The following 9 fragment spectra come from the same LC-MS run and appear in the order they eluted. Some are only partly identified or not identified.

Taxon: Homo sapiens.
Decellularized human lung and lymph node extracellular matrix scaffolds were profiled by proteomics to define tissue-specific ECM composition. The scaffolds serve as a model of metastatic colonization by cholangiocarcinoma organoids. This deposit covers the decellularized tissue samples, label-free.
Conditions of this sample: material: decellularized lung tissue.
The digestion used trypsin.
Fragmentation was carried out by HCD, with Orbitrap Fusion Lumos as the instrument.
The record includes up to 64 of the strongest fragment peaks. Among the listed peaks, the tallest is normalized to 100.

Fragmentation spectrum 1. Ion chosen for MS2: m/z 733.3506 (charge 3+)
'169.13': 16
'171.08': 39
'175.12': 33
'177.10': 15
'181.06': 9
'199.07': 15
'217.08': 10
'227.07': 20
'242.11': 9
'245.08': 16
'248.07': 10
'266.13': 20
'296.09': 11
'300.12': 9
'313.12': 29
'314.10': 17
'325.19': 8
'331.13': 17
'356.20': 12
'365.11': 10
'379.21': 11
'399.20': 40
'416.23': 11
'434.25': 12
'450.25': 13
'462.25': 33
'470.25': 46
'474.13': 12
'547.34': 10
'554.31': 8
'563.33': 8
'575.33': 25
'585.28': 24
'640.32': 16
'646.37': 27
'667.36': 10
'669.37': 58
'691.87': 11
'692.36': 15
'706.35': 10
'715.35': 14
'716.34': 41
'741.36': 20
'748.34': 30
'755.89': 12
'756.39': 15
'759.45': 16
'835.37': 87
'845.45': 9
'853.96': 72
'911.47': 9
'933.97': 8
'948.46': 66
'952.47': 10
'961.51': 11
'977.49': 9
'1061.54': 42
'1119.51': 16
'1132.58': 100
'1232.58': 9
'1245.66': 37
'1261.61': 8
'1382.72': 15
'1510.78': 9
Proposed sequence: EN[Deamidated]SC[Carbamidomethyl]PVGAHIAILSYN[Deamidated]SHAR (98%)
Elemental formula: C93H144N28O32S
Error: +3.5 ppm
Share of listed intensity explained: 60%
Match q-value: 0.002
Taxon: Homo sapiens
Order not fixed by the main ion series: E1-N2, P5-V6, G7-A8, S17-A19
Peak assignments: y1 (175.12), a2 (217.08), b2-H2O (227.07), b2 (245.08), int SC[Carbamidomethyl] (248.07), int GAH (266.13), b3-H2O (314.10), int PVGA (325.19), int GAHI (379.21), int PVGAH (462.25), y4 (470.25), b4-H2O (474.13), int PVGAHI (575.33), y5 (585.28), y12++ (691.87), y12++ isotope (692.36), y6 (748.34), y14++ (755.89), y14++ isotope (756.39), y7 (835.37), y16-NH3++ (845.45), y16++ (853.96), y17++ (933.97), y8 (948.46), y18++ (977.49), y9 (1061.54), y10 (1132.58), b12-H2O (1232.58), y11 (1245.66), y12 (1382.72), y14 (1510.78)

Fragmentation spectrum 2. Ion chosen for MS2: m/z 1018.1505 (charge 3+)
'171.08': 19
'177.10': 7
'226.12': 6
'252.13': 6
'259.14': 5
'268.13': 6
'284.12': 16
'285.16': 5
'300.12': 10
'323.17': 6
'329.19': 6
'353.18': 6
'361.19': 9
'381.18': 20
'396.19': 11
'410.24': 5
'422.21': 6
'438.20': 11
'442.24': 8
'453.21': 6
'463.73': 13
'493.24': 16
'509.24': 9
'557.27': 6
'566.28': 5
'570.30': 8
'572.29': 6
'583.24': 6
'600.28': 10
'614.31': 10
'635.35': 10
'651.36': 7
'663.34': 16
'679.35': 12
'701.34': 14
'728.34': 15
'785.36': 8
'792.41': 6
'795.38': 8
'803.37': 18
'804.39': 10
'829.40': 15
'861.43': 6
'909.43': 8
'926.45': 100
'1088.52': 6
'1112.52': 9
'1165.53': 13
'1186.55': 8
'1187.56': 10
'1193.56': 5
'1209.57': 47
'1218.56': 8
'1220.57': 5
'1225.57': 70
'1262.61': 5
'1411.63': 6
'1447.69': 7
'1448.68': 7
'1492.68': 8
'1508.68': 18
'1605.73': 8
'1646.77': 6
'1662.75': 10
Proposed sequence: GLP[Oxidation]GPPGAP[Oxidation]GPQGFQGPP[Oxidation]GEPGEPGASGPMGPR (25%); alternatively GLP[Oxidation]GPP[Oxidation]GAPGPQGFQGPP[Oxidation]GEPGEPGASGPMGPR (5%)
Peak assignments under the best match: int P[Oxidation]G (171.08), int PQ (226.12), int GPP (252.13), int P[Oxidation]GP (268.13), int GEP (284.12), int P[Oxidation]GE (300.12), b4-H2O (323.17), y3 (329.19), int PGEP (381.18), int P[Oxidation]GPQ (396.19), int P[Oxidation]GPPG (422.21), int PGEPG (438.20), int P[Oxidation]GPQG (453.21), y10++ (463.73), int P[Oxidation]GPPGA (493.24), int P[Oxidation]GPQGF (600.28), y6 (614.31), a8 (635.35), b8 (663.34), y7 (701.34), y17++ (803.37), y9 (829.40), y10-NH3 (909.43), y10 (926.45), y12 (1112.52), y25-H2O++ (1186.55), y13 (1209.57), b14 (1262.61), b16 (1447.69), y16 (1508.68), y17 (1605.73), y18 (1662.75)

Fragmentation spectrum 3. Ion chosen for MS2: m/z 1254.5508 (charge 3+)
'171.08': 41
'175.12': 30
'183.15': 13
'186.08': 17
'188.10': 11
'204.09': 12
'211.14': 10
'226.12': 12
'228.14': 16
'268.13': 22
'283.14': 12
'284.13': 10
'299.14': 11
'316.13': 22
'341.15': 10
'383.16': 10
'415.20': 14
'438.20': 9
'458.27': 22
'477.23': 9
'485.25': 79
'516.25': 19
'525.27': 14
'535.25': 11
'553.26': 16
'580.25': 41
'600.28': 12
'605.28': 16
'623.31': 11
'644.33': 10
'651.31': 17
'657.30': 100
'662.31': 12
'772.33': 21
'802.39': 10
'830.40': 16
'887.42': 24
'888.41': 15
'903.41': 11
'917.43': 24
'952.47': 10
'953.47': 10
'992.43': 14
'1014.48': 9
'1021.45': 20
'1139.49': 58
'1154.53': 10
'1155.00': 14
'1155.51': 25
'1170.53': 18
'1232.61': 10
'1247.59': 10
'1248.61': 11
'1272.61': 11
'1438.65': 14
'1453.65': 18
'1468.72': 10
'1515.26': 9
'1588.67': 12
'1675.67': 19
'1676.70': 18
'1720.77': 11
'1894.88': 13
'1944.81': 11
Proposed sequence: GPQGHQGPAGP[Oxidation]P[Oxidation]GP[Oxidation]P[Oxidation]GPP[Oxidation]GPP[Oxidation]GVSGGGYDFGYDGDFYR (35%)
Peak assignments: int GP[Oxidation] (171.08), y1 (175.12), int PQ (226.12), int P[Oxidation]GP (268.13), b3 (283.14), int GP[Oxidation]P[Oxidation] (284.13), int GP[Oxidation]P[Oxidation]G (341.15), int P[Oxidation]GPP[Oxidation]G (438.20), b5 (477.23), y3 (485.25), int P[Oxidation]GPP[Oxidation]GP (535.25), y4 (600.28), b6 (605.28), y5 (657.30), b7 (662.31), y6 (772.33), b9 (830.40), b10 (887.42), y8 (992.43), y19++ (1021.45), y9 (1139.49), y22++ (1155.00), b13 (1170.53), b16 (1453.65), y14 (1588.67), y15 (1675.67), b19 (1720.77), y18 (1944.81)

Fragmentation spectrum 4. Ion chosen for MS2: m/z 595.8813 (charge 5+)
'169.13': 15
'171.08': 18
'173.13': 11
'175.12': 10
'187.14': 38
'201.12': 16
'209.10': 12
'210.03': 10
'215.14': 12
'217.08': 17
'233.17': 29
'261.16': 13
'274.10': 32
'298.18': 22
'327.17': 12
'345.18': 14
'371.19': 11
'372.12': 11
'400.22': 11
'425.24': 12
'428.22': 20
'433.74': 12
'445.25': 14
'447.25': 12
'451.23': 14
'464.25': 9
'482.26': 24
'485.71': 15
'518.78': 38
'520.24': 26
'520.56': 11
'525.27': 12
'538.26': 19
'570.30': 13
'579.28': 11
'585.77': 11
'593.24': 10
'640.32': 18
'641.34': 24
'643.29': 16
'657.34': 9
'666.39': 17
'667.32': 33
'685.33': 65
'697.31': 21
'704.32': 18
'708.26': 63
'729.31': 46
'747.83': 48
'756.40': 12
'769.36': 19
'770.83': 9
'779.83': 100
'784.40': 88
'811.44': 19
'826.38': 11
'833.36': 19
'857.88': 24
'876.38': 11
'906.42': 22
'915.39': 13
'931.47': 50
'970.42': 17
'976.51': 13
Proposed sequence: HAELSFVFLTDGVTGN[Deamidated]DSLHESAHSM[Oxidation]R picked at isotope +1 (90%)
Elemental formula: C127H192N36O45S
Share of listed intensity explained: 64%
Taxon: Homo sapiens
Order not fixed by the main ion series: H1-A2, E3-L4, L9-T10, G12-V13, G15-N16, S18-L19, S22-M26
Peak assignments: int LS-CO (173.13), y1 (175.12), int LT-CO (187.14), int LS (201.12), b2 (209.10), int LT (215.14), int TD (217.08), int FL-CO (233.17), int FL (261.16), int TDG (274.10), b4 (451.23), y8++ (485.71), b5 (538.26), y10++ (585.77), y6-CH4SO (640.32), y11++ (643.29), a6 (657.34), b6-H2O (667.32), b6 (685.33), y13-CH4SO++ (697.31), y6 (704.32), y13++ (729.31), y14-CH4SO++ (747.83), a7 (756.40), y7-CH4SO (769.36), y14-H2O++ (770.83), y14++ (779.83), b7 (784.40), y7 (833.36), y16++ (857.88), y8-CH4SO (906.42), y17++ (915.39), b8 (931.47), y8 (970.42)

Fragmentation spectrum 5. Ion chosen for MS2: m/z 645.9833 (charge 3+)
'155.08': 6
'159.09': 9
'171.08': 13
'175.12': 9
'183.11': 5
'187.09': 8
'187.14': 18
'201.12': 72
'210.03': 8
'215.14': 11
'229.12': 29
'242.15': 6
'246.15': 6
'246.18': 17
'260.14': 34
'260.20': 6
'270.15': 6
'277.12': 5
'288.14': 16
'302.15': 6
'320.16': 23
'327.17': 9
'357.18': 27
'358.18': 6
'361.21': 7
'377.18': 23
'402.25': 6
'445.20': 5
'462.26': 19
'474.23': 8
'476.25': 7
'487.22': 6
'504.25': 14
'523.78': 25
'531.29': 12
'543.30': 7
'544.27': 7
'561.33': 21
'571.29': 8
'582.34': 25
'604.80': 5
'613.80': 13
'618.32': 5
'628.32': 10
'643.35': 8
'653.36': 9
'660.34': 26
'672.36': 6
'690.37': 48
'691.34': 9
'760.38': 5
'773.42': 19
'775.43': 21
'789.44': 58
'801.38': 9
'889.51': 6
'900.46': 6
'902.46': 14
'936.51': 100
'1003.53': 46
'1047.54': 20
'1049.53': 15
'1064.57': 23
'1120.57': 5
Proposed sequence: TLAGEN[Deamidated]QTAFEIEELNR (70%); alternatively TLAGENQ[Deamidated]TAFEIEELNR (20%)
Taxon: Homo sapiens
Peak assignments under the best match: y1 (175.12), a2 (187.14), b2 (215.14), y3 (402.25), y4 (531.29), y5 (660.34), y6 (773.42), y7 (902.46), y8 (1049.53), y9 (1120.57)

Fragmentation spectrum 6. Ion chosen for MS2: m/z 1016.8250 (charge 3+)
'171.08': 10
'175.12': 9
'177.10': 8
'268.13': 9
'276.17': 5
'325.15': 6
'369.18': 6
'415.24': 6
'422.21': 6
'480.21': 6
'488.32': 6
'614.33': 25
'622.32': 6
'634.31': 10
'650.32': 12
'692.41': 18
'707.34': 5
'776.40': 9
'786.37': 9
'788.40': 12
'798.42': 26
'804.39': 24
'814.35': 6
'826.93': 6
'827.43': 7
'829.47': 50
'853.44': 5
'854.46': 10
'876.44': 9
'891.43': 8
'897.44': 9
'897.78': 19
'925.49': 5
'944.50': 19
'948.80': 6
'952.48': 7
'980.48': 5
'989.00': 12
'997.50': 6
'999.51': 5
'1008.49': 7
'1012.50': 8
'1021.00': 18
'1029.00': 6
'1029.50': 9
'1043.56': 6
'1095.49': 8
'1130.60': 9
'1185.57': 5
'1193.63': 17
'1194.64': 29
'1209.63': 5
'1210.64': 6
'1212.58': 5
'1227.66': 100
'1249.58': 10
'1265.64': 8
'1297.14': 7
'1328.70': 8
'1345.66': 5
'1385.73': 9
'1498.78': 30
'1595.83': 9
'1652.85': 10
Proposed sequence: GFPGPP[Oxidation]GPDGLP[Oxidation]GSMGPP[Oxidation]GTPSVDHGFLVTR (60%)
Peak assignments: int P[Oxidation]G (171.08), y1 (175.12), a2 (177.10), int GPP[Oxidation] (268.13), y2 (276.17), int GPP[Oxidation]G (325.15), int PP[Oxidation]GT (369.18), y7++ (415.24), int PGPP[Oxidation]G (422.21), int PP[Oxidation]GPD (480.21), y4 (488.32), y11++ (614.33), y6 (692.41), y15++ (798.42), y16++ (826.93), y16++ isotope (827.43), y7 (829.47), y8 (944.50), y29+++ (948.80), a11 (980.48), b11 (1008.49), y20-NH3++ (1012.50), y20++ (1021.00), y9 (1043.56), y10 (1130.60), y11-NH3 (1210.64), y11 (1227.66), y26++ (1297.14), y12 (1328.70), y27++ (1345.66), y13 (1385.73), y14 (1498.78), y15 (1595.83), y16 (1652.85)

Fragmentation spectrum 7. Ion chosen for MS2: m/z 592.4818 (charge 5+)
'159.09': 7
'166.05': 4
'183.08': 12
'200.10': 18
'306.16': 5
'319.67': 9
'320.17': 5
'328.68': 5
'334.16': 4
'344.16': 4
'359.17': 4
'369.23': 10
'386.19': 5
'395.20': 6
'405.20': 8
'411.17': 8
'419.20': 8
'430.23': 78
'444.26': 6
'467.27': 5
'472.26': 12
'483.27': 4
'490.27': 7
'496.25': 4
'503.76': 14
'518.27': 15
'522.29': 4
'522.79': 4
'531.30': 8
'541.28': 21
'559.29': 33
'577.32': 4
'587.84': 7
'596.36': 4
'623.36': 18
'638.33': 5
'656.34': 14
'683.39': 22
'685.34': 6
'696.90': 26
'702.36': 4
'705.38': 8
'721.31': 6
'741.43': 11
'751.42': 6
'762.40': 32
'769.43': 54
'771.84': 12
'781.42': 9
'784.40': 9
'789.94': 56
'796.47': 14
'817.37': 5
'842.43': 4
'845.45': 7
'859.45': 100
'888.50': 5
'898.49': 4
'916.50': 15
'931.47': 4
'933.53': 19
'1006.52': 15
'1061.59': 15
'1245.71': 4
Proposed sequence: HAELSFVFLTDGVTGN[Deamidated]DSLHESAHSMR (75%)
Peak assignments: y2 (306.16), b6 (685.34), y13++ (721.31), y14++ (771.84), b7 (784.40), y7 (817.37), b8 (931.47)

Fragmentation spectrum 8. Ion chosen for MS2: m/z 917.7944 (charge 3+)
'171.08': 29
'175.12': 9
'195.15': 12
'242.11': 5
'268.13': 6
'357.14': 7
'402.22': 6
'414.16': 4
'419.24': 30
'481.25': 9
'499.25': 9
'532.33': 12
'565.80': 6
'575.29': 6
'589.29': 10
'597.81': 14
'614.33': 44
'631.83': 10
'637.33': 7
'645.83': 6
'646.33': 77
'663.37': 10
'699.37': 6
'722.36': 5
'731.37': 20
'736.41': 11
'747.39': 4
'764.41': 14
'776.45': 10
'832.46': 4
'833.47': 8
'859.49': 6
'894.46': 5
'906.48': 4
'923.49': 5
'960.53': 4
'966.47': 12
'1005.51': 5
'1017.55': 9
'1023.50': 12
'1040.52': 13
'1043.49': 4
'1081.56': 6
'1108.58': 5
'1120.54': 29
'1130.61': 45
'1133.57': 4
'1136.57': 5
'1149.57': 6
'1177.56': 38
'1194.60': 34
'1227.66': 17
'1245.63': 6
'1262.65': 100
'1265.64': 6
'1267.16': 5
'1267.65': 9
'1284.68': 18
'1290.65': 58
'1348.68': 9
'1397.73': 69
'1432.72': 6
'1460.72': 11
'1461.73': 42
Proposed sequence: GP[Oxidation]PGRP[Oxidation]GLP[Oxidation]GADGLP[Oxidation]GPP[Oxidation]GTM[Oxidation]LMLPFR (40%); alternatively GPP[Oxidation]GRP[Oxidation]GLP[Oxidation]GADGLP[Oxidation]GPP[Oxidation]GTM[Oxidation]LMLPFR (30%)
Peak assignments under the best match: b2 (171.08), y1 (175.12), int P[Oxidation]GA (242.11), b3 (268.13), int P[Oxidation]GAD (357.14), y3-NH3 (402.22), int P[Oxidation]GADG (414.16), y3 (419.24), b5 (481.25), y4 (532.33), y10-CH4SO++ (565.80), b13++ (589.29), y10++ (597.81), y11-CH4SO++ (614.33), y11-H2O++ (637.33), b14++ (645.83), y11++ (646.33), y5 (663.37), y13-CH4SO++ (699.37), y13++ (731.37), a8 (736.41), b8-NH3 (747.39), b8 (764.41), y6 (776.45), y7-CH4SO (859.49), y7 (923.49), y8-CH4SO (960.53), b11 (1005.51), y9-CH4SO (1017.55), y9 (1081.56), b12 (1120.54), y10-CH4SO (1130.61), a13 (1149.57), b13 (1177.56), y10 (1194.60), y11-CH4SO (1227.66), a14 (1262.65), y12-CH4SO (1284.68), b14 (1290.65), y12 (1348.68), y13-CH4SO (1397.73), a16 (1432.72), b16 (1460.72), y13 (1461.73)

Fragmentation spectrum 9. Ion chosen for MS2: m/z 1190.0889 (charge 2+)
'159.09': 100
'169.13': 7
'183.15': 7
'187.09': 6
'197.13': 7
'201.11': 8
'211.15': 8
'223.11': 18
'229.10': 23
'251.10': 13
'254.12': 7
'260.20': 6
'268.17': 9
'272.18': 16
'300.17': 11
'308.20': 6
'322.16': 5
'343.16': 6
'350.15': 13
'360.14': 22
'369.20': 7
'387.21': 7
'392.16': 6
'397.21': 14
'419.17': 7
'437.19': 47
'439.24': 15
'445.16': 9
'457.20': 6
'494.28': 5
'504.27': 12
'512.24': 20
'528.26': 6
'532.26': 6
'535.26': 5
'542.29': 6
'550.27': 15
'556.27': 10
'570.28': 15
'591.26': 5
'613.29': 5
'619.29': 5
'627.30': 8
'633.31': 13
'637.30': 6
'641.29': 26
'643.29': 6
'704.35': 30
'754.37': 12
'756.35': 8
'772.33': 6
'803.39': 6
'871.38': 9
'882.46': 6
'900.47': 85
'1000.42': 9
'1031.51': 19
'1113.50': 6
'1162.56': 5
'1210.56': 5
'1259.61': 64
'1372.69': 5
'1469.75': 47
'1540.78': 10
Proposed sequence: SYWLSTTAPLPMMPVAEDEIK (99%)
Elemental formula: C108H167N23O33S2
Error: +4.0 ppm
Share of listed intensity explained: 87%
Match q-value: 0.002
Taxon: Homo sapiens
Order not fixed by the main ion series: S1-Y2, P14-V15, D18-E19, I20-K21
Peak assignments: Imm-W (159.09), int PV-CO (169.13), int PL-CO (183.15), int PV (197.13), int PM-CO (201.11), int PL (211.15), a2 (223.11), int PM (229.10), b2 (251.10), y2 (260.20), int PVA (268.17), int WL-CO (272.18), int WL (300.17), int PLP (308.20), int YW-CO (322.16), int YW (350.15), int PMM (360.14), int WLS-H2O (369.20), int WLS (387.21), int PVAE (397.21), b3-H2O (419.17), b3 (437.19), int PLPM (439.24), int AEDE (445.16), int PMMP (457.20), y4 (504.27), int PVAED (512.24), b4-H2O (532.26), b4 (550.27), int PMMPV (556.27), int PLPMM (570.28), b5-H2O (619.29), int PMMPVA (627.30), y5 (633.31), b5 (637.30), int PVAEDE (641.29), y6 (704.35), y8-H2O (882.46), y8 (900.47), y9 (1031.51), y10 (1162.56), y11 (1259.61), y12 (1372.69), y13 (1469.75), y14 (1540.78)